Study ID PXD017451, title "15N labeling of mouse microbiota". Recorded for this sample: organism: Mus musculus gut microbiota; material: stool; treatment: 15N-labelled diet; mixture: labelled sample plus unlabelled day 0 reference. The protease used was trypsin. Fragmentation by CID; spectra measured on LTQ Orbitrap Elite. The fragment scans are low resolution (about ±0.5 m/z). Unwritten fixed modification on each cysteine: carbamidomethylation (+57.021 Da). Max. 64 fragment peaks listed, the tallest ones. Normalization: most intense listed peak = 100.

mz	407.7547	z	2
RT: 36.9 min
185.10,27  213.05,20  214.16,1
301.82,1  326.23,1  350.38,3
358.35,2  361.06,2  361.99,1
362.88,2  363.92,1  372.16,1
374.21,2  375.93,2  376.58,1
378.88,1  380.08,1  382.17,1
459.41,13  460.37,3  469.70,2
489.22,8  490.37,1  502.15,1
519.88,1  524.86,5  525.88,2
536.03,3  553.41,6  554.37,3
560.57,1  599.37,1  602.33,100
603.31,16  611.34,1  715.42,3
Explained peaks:
- y4, 489.22
- y5 +I, 602.33
- y6 +L, 715.42
- b2 +VL, 213.05
- a2, 185.10
- y4 M+1, 490.37
- y5 M+1, 603.31
Top candidate: VLIDNIK
ID confidence: about even, 60%
Other possibilities: anything else (about even, 40%)
Measured neutral mass: 813.495 Da